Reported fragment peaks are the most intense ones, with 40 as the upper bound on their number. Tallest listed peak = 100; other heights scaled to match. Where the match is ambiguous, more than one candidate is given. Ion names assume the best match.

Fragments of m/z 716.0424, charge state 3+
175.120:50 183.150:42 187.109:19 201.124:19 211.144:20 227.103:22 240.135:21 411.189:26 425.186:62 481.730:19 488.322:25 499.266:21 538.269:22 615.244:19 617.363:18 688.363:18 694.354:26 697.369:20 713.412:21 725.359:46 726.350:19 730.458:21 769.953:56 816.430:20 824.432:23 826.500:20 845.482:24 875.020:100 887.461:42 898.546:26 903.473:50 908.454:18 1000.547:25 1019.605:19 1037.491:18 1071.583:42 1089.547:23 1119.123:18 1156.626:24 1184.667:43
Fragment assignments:
175.120	y1
688.363	y6
816.430	y7
887.461	y8
1000.547	y9
1071.583	y10
1184.667	y11
425.186	b7++
481.730	b8++
538.269	b9++
What it could be:
#1 HSFNEPHILAIAQAIAEER - 0.99
Formula: C95H148N28O29
Order not fixed by the main ion series: H1-H7, A14-E18

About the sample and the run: Proteins were proteolysed with trypsin. The instrument in this experiment was Q Exactive HF; ions were fragmented by HCD.